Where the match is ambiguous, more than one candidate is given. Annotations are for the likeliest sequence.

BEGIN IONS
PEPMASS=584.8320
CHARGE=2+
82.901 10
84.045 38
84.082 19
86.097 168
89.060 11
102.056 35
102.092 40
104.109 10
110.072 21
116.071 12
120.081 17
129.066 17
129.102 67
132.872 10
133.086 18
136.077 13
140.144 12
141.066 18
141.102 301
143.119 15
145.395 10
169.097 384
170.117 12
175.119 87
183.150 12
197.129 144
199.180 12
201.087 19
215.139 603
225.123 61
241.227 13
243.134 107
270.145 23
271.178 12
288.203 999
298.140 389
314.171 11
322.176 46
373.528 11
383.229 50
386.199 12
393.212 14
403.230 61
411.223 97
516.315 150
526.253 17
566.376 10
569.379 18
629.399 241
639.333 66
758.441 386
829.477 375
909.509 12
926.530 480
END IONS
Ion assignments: y2 at 288.203, a2 at 215.139, y8 at 926.530, int PAE at 298.140, y6 at 758.441, int PA at 169.097, y7 at 829.477, int PA-CO at 141.102, y5 at 629.399, L/I immonium at 86.097, y4 at 516.315, b2 at 243.134, b4 at 411.223, y1 at 175.119, int PAEILD at 639.333, b2-H2O at 225.123, y3 at 403.230, a4 at 383.229, b3-H2O at 322.176, E-H2O immonium at 84.045, a1 at 102.056, int AE at 201.087, b4-H2O at 393.212, y8-NH3 at 909.509, y2-NH3 at 271.178, y3-NH3 at 386.199, int AEI at 314.171
Sequences that fit:
1. ELPAEILDLR [near certain, 99%]
Intensity explained: 90%
Source protein: Thioesterase domain-containing protein (BJF96_g3948, A0AA44WJM4)
Residues: 24-33
Protein's organism: Verticillium dahliae
Measured neutral mass: 1167.649 Da

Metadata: Sample organism: Verticillium dahliae JR2. Sample conditions: strain: JR2; material: mycelium; medium: potato dextrose medium; time: 5 days growth; extract: GFP-Trap pull-down eluate. The proteins underwent trypsin digestion. Data acquired on Q Exactive HF. Fragment m/z values are singly charged equivalents where a charge could be assigned, and as recorded otherwise.